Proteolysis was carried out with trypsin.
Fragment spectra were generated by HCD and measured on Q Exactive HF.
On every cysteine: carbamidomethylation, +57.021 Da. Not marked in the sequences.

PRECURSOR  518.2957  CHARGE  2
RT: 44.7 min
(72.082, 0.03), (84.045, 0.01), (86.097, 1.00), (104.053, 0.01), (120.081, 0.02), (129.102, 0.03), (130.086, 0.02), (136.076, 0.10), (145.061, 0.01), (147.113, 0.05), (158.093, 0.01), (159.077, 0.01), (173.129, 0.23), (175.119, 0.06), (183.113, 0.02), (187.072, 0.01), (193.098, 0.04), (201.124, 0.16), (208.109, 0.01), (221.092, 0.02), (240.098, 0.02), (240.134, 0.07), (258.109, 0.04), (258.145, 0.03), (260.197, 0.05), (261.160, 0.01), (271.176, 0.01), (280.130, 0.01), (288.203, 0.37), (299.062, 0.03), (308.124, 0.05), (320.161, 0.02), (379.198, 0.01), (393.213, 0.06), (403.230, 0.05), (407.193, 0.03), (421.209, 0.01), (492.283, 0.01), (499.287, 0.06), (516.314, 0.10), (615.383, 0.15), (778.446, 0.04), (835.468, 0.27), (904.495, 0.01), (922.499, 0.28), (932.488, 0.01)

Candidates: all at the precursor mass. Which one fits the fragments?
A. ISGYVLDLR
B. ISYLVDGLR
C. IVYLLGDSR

Answer A: ISGYVLDLR.

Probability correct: 99%
Assignments: 175.12 y(1); 288.20 y(2); 403.23 y(3); 516.31 y(4); 615.38 y(5); 778.45 y(6); 835.47 y(7); 922.50 y(8); 201.12 b(2); 258.15 b(3); 421.21 b(4); 158.09 y(1)-17; 271.18 y(2)-17; 499.29 y(4)-17; 904.50 y(8)-18; 183.11 b(2)-18; 240.13 b(3)-18; 173.13 a(2); 393.21 a(4); 145.06 int SG; 193.10 int GY-28; 221.09 int GY; 308.12 int SGY; 320.16 int GYV; 407.19 int SGYV; 72.08 imm V; 86.10 imm L/I; 136.08 imm Y